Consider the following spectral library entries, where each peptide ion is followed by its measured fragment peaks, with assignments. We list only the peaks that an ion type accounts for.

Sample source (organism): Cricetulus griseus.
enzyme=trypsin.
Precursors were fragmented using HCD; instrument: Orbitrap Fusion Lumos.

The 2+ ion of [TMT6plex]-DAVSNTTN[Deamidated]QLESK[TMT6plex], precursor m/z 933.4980
230.170 = 95% [intact tag]
345.198 = 60% [b1]
376.277 = 32% [y1]
388.239 = 29% [a2]
416.234 = 100% [b2]
463.308 = 75% [y2]
487.309 = 23% [a3]
515.303 = 74% [b3]
574.342 = 13% [y3-H2O]
592.350 = 13% [y3]
602.335 = 36% [b4]
705.436 = 47% [y4]
716.378 = 42% [b5]
789.427 = 16% [a6]
815.481 = 29% [y5-H2O]
816.468 = 16% [y5-NH3]
817.426 = 24% [b6]
833.494 = 76% [y5]
918.470 = 15% [b7]
924.493 = 12% [p-H2O^2]
948.520 = 41% [y6]
1033.500 = 60% [b8]
1049.566 = 15% [y7]
1143.550 = 11% [b9-H2O]
1150.618 = 16% [y8]
1161.558 = 19% [b9]
1403.687 = 12% [b11]
Match probability: 99%

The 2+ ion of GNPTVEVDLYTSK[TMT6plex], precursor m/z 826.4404
136.076 = 6% [imm Y]
155.045 = 6% [b2-NH3]
171.113 = 27% [int. PT-CO]
172.071 = 19% [b2]
173.128 = 8% [int. TV-CO]
181.097 = 85% [int. PT-H2O]
183.113 = 8% [int. TV-H2O]
199.108 = 43% [int. PT]
201.123 = 18% [int. TV]
211.107 = 11% [int. VE-H2O]
229.118 = 24% [int. VE]
230.170 = 73% [intact tag]
252.098 = 11% [b3-NH3]
269.124 = 7% [b3]
280.165 = 39% [int. PTV-H2O]
298.176 = 16% [int. PTV]
326.135 = 10% [int. EVD-H2O]
328.187 = 6% [int. VEV]
330.166 = 8% [int. TVE]
344.145 = 6% [int. EVD]
352.162 = 42% [b4-H2O]
353.146 = 18% [b4-NH3]
370.172 = 7% [b4]
376.276 = 56% [y1]
427.218 = 39% [int. PTVE]
429.234 = 5% [int. TVEV]
451.230 = 11% [b5-H2O]
452.214 = 9% [b5-NH3]
463.307 = 79% [y2]
469.239 = 6% [b5]
526.286 = 6% [int. PTVEV]
564.356 = 100% [y3]
581.255 = 6% [b6-NH3]
641.314 = 11% [int. PTVEVD]
727.418 = 84% [y4]
840.503 = 54% [y5]
955.529 = 57% [y6]
1054.598 = 26% [y7]
1165.634 = 7% [y8-H2O]
1183.640 = 25% [y8]
1282.706 = 8% [y9]
Match probability: 99%

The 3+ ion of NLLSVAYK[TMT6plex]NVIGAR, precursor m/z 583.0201
158.093 = 6% [y1-NH3]
175.119 = 18% [y1]
200.140 = 100% [a2]
228.135 = 27% [b2]
230.171 = 39% [intact tag]
286.152 = 7% [y3-NH3]
303.178 = 8% [y3]
324.193 = 6% [b3-NH3]
341.219 = 13% [b3]
416.262 = 10% [y4]
493.820 = 6% [y7^2]
575.352 = 17% [y8^2]
610.870 = 34% [y9^2]
629.374 = 10% [y6]
660.405 = 19% [y10^2]
703.921 = 61% [y11^2]
706.409 = 5% [int. AYK[TMT6plex]N]
760.463 = 40% [y12^2]
1149.694 = 6% [y8]
1220.732 = 6% [y9]
Match probability: 99%

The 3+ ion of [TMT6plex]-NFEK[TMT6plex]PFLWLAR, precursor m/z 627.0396
120.081 = 13% [imm F]
158.092 = 8% [y1-NH3]
159.092 = 36% [imm W]
175.119 = 68% [y1]
230.170 = 100% [intact tag]
344.214 = 21% [b1]
463.287 = 13% [a2]
489.295 = 40% [b4^2]
491.281 = 15% [b2]
545.321 = 9% [y4]
611.356 = 53% [b6^2]
620.325 = 23% [b3]
621.365 = 9% [p-NH3^3]
630.394 = 15% [y8^2]
658.405 = 12% [y5]
667.898 = 47% [b7^2]
694.916 = 8% [y9^2]
760.939 = 14% [b8^2]
768.453 = 10% [y10^2]
817.478 = 8% [b9^2]
902.525 = 45% [y7]
Match probability: 99%

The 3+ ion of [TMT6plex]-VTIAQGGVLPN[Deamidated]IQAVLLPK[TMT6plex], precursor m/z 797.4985
200.103 = 5% [int. AQ]
213.087 = 13% [int. PN[Deamidated]]
230.171 = 36% [intact tag]
299.172 = 5% [int. QAV]
301.244 = 4% [a1]
326.172 = 9% [int. LPN[Deamidated]]
329.239 = 7% [b1]
376.277 = 20% [y1]
412.256 = 2% [int. IQAV]
430.287 = 9% [b2]
454.230 = 10% [int. PN[Deamidated]IQ]
473.329 = 100% [y2]
515.377 = 2% [a3]
525.268 = 12% [int. PN[Deamidated]IQA]
543.372 = 15% [b3]
586.413 = 18% [y3]
614.408 = 18% [b4]
624.336 = 8% [int. PN[Deamidated]IQAV]
661.917 = 5% [y10^2]
699.497 = 17% [y4]
742.467 = 15% [b5]
799.489 = 10% [b6]
828.515 = 2% [a7]
856.510 = 49% [b7]
869.604 = 6% [y6]
927.584 = 16% [a8]
955.579 = 49% [b8]
997.661 = 3% [y7]
1040.667 = 4% [a9]
1068.662 = 40% [b9]
1280.743 = 3% [b11]
1322.825 = 2% [y10]
Match probability: 95%